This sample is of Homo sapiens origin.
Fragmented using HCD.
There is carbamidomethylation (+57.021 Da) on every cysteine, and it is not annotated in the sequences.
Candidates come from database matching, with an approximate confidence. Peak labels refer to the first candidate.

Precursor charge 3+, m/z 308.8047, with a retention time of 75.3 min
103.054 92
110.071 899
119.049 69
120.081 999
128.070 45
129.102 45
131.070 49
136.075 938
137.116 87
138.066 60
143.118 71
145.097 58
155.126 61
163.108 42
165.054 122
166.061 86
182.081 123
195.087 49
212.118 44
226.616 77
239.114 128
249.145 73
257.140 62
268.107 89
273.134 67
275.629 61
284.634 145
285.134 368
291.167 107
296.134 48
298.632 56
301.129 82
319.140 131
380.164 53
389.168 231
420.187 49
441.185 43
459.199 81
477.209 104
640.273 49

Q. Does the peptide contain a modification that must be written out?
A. No, there is none to report.

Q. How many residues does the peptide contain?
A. Its length is 7 residues.

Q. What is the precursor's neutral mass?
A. Taking the proton mass 1.00728 off the m/z and then multiplying by 3 gives 923.392 Da.

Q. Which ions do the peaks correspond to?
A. 182.081 -> y1+ +Y, 319.140 -> y2+ +H, 420.187 -> y3+ +T, 477.209 -> y4+ +G, 640.273 -> y5+ +Y, 389.168 -> y6++ +H, 285.134 -> b2+ +FH, 301.129 -> y2-H2O+, 459.199 -> y4-H2O+, 380.164 -> y6-H2O++, 257.140 -> a2+, 239.114 -> TH internal, 296.134 -> GTH internal, 110.071 -> H immonium, 120.081 -> F immonium, 136.075 -> Y immonium

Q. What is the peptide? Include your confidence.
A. FHYGTHY (very high, 99%)

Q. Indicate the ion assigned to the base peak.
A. The ion observed at m/z 120.081 is F immonium. It represents the immonium ion of phenylalanine.

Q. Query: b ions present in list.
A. b2.

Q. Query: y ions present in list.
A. y1, y2, y3, y4, y5 and y6.